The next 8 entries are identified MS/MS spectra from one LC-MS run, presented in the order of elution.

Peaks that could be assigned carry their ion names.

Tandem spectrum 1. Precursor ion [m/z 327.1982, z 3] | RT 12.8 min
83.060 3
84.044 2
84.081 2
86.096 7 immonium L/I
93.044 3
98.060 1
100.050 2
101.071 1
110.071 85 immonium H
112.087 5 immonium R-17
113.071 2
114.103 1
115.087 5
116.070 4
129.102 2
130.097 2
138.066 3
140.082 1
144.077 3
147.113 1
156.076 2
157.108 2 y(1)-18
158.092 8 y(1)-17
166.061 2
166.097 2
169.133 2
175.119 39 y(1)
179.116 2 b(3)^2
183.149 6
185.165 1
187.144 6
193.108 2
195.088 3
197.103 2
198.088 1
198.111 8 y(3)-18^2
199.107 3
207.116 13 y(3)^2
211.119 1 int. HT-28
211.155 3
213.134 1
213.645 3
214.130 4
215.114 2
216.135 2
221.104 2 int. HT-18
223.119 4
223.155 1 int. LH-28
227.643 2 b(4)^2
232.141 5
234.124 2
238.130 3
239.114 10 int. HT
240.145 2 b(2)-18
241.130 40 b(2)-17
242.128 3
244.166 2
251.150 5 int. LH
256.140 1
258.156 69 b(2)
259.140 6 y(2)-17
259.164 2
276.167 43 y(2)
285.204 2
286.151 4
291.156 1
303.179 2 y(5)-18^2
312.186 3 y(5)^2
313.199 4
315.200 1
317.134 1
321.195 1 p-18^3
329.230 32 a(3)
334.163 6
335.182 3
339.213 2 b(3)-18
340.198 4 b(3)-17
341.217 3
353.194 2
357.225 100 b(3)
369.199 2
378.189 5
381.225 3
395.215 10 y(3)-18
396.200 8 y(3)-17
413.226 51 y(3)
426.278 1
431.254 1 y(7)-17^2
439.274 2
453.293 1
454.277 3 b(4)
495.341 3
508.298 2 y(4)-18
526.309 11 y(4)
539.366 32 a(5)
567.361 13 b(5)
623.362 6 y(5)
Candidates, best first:
- TRVPLHTR (prob. 99%)
PTMs: none
Formula: C42H74N16O11
Precursor mass error: +0.5 ppm
Explained intensity: 81%
Cleavages seen: 6 of 7

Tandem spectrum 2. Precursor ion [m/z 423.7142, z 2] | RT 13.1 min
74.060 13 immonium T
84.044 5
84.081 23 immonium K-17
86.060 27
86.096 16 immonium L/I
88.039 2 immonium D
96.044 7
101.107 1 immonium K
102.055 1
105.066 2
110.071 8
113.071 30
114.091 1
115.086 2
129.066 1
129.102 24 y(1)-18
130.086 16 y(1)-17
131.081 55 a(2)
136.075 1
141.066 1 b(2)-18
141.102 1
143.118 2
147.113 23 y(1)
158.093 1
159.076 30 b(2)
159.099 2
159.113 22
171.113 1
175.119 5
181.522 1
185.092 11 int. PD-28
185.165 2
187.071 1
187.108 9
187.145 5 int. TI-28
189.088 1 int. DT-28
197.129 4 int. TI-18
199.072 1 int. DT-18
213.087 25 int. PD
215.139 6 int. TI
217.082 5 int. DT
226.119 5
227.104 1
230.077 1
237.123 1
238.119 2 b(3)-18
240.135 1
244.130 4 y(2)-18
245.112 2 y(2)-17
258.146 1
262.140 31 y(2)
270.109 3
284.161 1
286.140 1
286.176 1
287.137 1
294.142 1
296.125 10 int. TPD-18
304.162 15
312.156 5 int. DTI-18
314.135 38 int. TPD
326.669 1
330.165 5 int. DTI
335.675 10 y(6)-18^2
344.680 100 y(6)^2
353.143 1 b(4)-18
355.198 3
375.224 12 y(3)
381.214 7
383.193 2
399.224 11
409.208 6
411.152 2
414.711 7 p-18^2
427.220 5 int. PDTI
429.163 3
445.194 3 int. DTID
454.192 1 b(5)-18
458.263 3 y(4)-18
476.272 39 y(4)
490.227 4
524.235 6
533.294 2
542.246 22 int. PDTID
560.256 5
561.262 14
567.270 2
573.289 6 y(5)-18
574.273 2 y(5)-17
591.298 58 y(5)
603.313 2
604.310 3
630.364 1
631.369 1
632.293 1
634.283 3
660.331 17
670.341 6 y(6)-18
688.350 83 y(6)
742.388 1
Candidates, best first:
- GTPDTIDK (prob. 99%)
PTMs: none
Formula: C35H59N9O15
Precursor mass error: +0.9 ppm
Explained intensity: 73%
Cleavages seen: 6 of 7
Protein match: Domain K-type RNA binding proteins family protein (TGME49_235930, A0A125YQ54)

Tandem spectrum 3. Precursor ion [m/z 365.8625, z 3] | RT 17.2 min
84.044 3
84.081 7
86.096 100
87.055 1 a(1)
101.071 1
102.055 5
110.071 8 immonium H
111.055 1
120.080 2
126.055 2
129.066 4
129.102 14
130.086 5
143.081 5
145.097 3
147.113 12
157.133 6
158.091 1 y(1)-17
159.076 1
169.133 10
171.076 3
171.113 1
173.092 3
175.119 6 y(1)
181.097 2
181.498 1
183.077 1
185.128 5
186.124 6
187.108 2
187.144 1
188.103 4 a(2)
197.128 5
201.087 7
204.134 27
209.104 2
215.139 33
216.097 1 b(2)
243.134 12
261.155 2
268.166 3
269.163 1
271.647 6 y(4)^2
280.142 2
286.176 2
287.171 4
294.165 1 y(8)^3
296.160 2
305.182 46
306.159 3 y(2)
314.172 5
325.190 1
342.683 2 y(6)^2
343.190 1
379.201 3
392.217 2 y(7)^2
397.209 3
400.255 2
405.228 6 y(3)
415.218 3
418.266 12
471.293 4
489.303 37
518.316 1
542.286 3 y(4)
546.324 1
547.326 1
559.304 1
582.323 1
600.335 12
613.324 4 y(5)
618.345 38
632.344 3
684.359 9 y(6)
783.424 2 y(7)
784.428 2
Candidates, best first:
- NTPVAAHVMR (prob. 90%)
PTMs: none
Formula: C46H78N16O13S
Precursor mass error: +0.2 ppm
Explained intensity: 11%
Cleavages seen: 8 of 9
Protein match: Transmembrane protein (TGME49_299780, S8G1N9)

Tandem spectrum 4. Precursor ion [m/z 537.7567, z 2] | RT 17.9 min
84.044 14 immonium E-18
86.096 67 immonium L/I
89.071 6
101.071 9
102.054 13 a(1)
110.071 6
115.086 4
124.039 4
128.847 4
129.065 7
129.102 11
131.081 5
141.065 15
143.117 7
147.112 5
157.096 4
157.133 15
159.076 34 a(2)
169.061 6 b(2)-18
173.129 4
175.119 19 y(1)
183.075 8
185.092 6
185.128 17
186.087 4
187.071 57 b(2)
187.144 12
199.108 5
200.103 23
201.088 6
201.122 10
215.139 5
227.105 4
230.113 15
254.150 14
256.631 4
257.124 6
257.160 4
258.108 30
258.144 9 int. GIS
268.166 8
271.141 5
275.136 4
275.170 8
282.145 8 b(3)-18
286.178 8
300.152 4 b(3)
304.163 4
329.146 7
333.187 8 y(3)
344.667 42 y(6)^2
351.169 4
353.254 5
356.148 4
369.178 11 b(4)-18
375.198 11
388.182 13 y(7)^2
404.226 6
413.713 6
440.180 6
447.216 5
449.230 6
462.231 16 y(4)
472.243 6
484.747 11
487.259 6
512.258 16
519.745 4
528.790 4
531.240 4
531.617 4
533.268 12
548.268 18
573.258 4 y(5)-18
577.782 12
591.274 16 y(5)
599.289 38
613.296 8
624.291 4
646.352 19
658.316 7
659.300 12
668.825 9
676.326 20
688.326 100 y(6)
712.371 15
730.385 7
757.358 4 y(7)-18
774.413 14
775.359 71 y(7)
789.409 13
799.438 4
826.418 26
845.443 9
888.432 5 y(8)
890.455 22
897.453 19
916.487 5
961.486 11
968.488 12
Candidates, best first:
- EGISPEEASR (prob. 99%)
PTMs: none
Formula: C43H71N13O19
Precursor mass error: -0.1 ppm
Explained intensity: 41%
Cleavages seen: 7 of 9
Protein match: glycine--tRNA ligase (TGME49_256990, S8GBM3)
Probably mixed in: GEAQAGEAANLSHAER, 3+, precursor 537.59. Ions: 258.108 = b(3), 304.163 = y(2), 375.198 = y(3), 512.258 = y(4), 599.289 = y(5), 712.371 = y(6), 826.418 = y(7), 897.453 = y(8), 968.488 = y(9)

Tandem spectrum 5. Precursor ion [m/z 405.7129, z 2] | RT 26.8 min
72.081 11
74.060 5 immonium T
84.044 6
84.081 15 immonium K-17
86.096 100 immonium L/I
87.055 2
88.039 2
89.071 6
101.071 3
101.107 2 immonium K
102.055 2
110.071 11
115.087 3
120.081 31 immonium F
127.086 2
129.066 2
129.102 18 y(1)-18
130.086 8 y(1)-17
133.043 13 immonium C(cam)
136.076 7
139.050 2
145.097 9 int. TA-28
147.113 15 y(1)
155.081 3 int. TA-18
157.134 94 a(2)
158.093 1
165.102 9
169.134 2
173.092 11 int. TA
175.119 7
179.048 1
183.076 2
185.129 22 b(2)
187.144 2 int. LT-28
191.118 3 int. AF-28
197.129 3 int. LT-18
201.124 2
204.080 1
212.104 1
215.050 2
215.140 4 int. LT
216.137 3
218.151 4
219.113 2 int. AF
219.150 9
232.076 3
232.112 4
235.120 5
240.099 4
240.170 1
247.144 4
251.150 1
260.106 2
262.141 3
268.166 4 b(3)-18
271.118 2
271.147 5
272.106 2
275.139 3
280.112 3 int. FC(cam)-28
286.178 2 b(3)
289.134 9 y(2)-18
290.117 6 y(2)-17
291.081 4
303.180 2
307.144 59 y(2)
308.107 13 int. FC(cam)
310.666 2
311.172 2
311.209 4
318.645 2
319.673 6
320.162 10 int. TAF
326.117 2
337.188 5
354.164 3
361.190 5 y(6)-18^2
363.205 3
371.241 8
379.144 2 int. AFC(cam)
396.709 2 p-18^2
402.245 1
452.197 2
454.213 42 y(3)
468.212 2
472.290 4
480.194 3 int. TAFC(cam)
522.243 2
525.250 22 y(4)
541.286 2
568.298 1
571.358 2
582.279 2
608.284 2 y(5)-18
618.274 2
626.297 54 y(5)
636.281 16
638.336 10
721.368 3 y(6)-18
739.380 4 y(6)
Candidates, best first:
- ALTAFC(cam)K (prob. 99%)
PTMs: carbamidomethylation on C6
Formula: C36H59N9O10S
Precursor mass error: +0.8 ppm
Explained intensity: 73%
Cleavages seen: 6 of 6
Protein match: Anonymous antigen-1, putative (TGME49_312630, S8ERI9)

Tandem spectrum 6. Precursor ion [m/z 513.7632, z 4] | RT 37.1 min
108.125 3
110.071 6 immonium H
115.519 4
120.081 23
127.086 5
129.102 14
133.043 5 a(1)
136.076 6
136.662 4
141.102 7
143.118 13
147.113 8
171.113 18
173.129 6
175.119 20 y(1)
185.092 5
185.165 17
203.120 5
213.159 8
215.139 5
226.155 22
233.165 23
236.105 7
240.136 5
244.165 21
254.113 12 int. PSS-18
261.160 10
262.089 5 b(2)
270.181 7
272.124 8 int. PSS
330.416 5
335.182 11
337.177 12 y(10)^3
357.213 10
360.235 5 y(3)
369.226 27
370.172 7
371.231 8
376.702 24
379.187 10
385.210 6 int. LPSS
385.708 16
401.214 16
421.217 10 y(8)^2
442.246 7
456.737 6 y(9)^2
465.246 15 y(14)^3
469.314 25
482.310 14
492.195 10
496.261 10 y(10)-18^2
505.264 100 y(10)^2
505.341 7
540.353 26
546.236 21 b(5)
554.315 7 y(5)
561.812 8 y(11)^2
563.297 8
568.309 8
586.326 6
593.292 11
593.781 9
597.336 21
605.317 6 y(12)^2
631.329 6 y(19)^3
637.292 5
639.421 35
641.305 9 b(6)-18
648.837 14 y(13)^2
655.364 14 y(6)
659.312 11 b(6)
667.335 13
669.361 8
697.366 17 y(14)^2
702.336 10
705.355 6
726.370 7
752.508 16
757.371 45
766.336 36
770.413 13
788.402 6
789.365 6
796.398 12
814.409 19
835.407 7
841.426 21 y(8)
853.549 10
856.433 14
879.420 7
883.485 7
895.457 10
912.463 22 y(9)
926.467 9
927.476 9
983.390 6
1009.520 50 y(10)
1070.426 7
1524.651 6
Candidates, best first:
- C(cam)TVQGLPSSLPAGETGHGKR (prob. 99%)
PTMs: carbamidomethylation on C1
Formula: C85H142N28O29S
Precursor mass error: +0.9 ppm
Explained intensity: 33%
Cleavages seen: 14 of 19
Protein match: Uncharacterized protein (TGME49_235340, S8EWI7)

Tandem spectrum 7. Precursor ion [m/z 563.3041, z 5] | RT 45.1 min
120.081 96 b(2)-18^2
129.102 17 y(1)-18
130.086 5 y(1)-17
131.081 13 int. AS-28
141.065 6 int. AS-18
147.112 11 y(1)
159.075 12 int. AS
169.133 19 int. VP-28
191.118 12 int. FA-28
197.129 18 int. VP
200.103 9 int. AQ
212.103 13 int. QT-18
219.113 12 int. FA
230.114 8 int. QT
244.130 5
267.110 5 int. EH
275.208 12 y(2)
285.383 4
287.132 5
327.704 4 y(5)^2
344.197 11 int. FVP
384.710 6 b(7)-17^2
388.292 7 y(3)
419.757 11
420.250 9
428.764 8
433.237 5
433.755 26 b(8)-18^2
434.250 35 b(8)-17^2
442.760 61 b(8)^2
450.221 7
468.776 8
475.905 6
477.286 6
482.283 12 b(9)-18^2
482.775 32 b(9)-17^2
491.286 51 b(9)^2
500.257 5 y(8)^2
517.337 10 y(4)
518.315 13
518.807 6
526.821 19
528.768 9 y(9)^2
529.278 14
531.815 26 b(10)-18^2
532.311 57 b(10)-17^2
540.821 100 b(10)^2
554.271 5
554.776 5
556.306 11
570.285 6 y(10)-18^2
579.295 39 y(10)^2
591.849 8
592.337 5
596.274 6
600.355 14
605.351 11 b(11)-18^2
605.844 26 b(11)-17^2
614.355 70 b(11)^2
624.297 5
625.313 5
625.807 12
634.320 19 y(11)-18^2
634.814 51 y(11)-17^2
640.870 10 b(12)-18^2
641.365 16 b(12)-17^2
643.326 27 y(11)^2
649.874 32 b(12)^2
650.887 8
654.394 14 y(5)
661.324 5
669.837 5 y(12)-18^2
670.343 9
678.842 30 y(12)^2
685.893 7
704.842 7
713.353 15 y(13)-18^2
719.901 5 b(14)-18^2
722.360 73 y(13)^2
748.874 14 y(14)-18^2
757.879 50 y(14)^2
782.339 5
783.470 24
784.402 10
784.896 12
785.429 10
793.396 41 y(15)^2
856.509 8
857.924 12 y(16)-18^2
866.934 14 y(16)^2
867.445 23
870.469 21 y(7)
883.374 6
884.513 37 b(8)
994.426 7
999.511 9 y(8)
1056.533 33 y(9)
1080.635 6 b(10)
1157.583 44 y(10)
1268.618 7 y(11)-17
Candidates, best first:
- QKRPAGFVPVFAASAQTGESEHELKK (prob. 90%)
PTMs: none
Formula: C125H198N36O38
Precursor mass error: +6.2 ppm
Explained intensity: 81%
Cleavages seen: 17 of 25
Protein match: Regulator of chromosome condensation RCC1 (TGME49_213900, A0A125YSM6)

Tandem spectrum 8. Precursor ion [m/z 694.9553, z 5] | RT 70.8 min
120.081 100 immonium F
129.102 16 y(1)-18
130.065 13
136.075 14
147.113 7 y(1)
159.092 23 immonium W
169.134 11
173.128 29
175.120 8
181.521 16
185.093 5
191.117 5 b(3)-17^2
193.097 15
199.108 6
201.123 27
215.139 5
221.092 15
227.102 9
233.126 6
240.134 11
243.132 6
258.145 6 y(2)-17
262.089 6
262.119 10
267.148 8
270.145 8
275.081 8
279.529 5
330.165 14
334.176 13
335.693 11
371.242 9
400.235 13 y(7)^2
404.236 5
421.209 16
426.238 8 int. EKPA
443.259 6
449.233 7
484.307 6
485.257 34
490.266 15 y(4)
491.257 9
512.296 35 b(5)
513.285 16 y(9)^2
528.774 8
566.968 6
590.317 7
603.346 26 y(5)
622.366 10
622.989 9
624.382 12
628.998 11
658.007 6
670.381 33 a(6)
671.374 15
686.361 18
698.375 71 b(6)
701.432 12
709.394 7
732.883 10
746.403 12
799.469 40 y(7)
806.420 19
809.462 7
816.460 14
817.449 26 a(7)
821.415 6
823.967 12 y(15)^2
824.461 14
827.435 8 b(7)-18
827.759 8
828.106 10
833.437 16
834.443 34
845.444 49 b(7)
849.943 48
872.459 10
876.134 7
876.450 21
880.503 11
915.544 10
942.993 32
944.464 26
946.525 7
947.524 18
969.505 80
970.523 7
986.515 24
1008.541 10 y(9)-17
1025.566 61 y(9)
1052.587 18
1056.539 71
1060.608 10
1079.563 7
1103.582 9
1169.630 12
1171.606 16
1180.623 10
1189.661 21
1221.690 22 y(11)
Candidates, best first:
- RQLGGWFFNC(cam)TAEEKPAEKPVPEPVISQQK (prob. 90%)
PTMs: carbamidomethylation on C10
Formula: C156H240N42O46S
Precursor mass error: -1.5 ppm
Explained intensity: 35%
Cleavages seen: 10 of 29
Protein match: Serine aminopeptidase S33 domain-containing protein (TGME49_286580, S8F5C0)
Probably mixed in: GYISPYFITNSK, 2+, precursor 695.36. Ions: 221.092 = b(2), 334.176 = b(3), 421.209 = b(4), 709.394 = y(6), 872.459 = y(7), 969.505 = y(8), 1056.539 = y(9), 1169.630 = y(10)

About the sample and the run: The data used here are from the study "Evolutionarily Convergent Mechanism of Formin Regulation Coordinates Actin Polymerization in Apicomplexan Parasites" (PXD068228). The biological source of the sample is Toxoplasma gondii ME49. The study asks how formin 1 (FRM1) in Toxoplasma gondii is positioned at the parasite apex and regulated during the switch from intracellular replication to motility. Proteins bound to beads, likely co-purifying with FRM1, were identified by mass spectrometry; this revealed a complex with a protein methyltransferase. Sample conditions: strain: ME49; extract: in-gel tryptic digest. The proteins were cleaved with trypsin. What were the spectra measured on? Orbitrap Eclipse.